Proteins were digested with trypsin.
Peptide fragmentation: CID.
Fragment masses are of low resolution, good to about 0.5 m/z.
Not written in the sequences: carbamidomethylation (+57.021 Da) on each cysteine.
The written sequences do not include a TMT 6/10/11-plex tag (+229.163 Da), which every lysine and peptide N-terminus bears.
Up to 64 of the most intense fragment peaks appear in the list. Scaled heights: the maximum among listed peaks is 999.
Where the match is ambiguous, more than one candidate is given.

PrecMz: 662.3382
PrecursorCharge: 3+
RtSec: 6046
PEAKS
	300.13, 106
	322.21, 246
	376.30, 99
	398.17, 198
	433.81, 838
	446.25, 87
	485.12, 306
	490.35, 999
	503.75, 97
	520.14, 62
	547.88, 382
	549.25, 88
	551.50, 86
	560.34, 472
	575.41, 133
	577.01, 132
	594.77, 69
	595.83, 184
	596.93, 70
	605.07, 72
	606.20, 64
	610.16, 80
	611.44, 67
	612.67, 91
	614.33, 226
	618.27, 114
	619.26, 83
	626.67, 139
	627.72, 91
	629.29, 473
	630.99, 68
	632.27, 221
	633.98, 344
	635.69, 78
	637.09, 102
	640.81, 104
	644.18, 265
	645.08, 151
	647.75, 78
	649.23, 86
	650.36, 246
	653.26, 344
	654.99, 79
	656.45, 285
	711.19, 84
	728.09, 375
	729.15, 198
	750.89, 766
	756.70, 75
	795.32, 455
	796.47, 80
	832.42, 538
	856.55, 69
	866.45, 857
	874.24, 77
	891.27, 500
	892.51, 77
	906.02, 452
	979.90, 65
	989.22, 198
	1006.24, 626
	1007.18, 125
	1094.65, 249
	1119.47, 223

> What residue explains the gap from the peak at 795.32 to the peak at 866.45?
A residue mass of 71.04, that of alanine (A), matches the observed gap of 71.13.

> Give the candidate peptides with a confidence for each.
FVVGYALDYNEYFR
Confidence: almost certain
Next best: none in contention

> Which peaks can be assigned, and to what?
{"y2": 322.21, "y3": 485.12, "y5": 728.09, "y6": 891.27, "y6++": 446.25, "y7": 1006.24, "y7++": 503.75, "y8": 1119.47, "y8++": 560.34, "y9++": 595.83, "b3": 575.41, "b4": 632.27, "b5": 795.32, "b6": 866.45, "b7++": 490.35, "b8": 1094.65, "b8++": 547.88, "b9++": 629.29, "b11++": 750.89, "b12++": 832.42, "b13++": 906.02, "y5-NH3": 711.19, "y6-NH3": 874.24, "y4 or b4-H2O": 614.33, "precursor-H2O+++": 656.45, "y5 iso1": 729.15, "b5 iso1": 796.47, "y7 iso1": 1007.18}

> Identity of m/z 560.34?
The annotation at m/z 560.34 is y8++, which stands for the last 8 residues (LDYNEYFR), charge 2+.

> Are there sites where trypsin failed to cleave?
Count: 0.

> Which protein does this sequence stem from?
Hypoxanthine-guanine phosphoribosyltransferase (Hprt1, P00493), residues 187 to 200.

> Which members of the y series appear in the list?
y2, y3, y5, y6, y7, y8 and y9.